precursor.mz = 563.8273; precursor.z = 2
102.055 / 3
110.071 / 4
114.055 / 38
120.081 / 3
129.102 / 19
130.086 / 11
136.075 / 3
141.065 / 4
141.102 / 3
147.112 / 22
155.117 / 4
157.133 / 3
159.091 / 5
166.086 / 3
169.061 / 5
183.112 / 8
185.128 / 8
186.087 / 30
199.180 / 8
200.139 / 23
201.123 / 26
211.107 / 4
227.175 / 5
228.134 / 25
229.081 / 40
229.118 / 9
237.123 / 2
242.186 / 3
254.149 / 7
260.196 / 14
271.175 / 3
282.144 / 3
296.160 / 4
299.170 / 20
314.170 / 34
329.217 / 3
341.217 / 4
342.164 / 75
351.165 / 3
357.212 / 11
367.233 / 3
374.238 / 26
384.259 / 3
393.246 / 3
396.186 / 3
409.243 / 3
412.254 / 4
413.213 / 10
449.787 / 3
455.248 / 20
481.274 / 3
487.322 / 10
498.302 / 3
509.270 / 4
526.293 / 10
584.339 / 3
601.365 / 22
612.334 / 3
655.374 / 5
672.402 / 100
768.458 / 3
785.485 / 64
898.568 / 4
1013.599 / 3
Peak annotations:
m/z 114.055: b(1)
m/z 129.102: y(1)-H2O
m/z 130.086: y(1)-NH3
m/z 147.112: y(1)
m/z 157.133: internal-LA-CO
m/z 185.128: internal-LA
m/z 186.087: internal-AN
m/z 199.180: internal-LL-CO
m/z 200.139: internal-NI-CO
m/z 201.123: internal-DL-CO
m/z 227.175: internal-LL
m/z 228.134: internal-NI
m/z 229.081: b(2)
m/z 229.118: internal-DL
m/z 242.186: y(2)-H2O
m/z 260.196: y(2)
m/z 299.170: internal-LAN
m/z 314.170: a(3)
m/z 341.217: internal-INL
m/z 342.164: b(3)
m/z 357.212: y(3)-NH3
m/z 374.238: y(3)
m/z 393.246: y(7)^2
m/z 412.254: internal-LLAN
m/z 413.213: internal-ANIN
m/z 449.787: y(8)^2
m/z 455.248: b(4)
m/z 487.322: y(4)
m/z 498.302: y(9)-H2O^2
m/z 584.339: y(5)-NH3
m/z 601.365: y(5)
m/z 655.374: y(6)-NH3
m/z 672.402: y(6)
m/z 768.458: y(7)-NH3
m/z 785.485: y(7)
m/z 898.568: y(8)
m/z 1013.599: y(9)
Proposed sequence: (+42.01)-ADLLANINLK - 99%
Theoretical neutral mass: 1125.6394 Da; Matched intensity: 87%; Bonds covered: 9 of 9; Precursor neutral mass: 1125.640 Da

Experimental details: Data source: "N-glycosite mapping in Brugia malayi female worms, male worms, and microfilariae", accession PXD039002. Sample from Brugia malayi. The sample: material: whole worms; time: adult male; treatment: PNGase F deglycosylation in 18O water; extract: total tryptic peptides (no enrichment). Proteolysis: trypsin. Mass spectrometer used: Q Exactive.